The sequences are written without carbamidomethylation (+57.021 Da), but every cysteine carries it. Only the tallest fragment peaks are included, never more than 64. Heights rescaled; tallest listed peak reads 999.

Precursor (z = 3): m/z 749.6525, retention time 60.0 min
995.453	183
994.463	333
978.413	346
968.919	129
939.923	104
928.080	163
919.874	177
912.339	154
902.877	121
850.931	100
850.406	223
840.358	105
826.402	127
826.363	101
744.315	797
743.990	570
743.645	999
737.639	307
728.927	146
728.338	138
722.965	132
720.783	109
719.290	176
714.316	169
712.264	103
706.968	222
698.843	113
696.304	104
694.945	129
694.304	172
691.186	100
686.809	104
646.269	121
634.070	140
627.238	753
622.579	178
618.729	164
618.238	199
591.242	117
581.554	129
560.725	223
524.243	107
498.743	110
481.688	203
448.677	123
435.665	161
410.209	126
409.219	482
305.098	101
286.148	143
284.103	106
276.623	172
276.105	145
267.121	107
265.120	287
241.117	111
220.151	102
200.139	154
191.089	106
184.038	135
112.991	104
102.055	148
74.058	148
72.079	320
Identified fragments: -
Candidate: none found
Neutral mass: 2245.936 Da

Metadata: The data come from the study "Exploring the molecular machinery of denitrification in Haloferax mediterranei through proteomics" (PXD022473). The sample was sourced from Haloferax mediterranei ATCC 33500. Experimental condition: strain: R-4 (ATCC 33500); material: membrane fraction (detergent micelles); genotype: wild type; treatment: anaerobic with 50 mM nitrate (denitrifying); time: 6 days anaerobic incubation; medium: 20% salt water with 0.5% yeast extract; extract: Triton X-100 solubilised membrane proteins; method: reversed-phase peptide LC, positive ESI QTOF, Auto MS/MS. Digestion: trypsin. Fragmentation used: CID.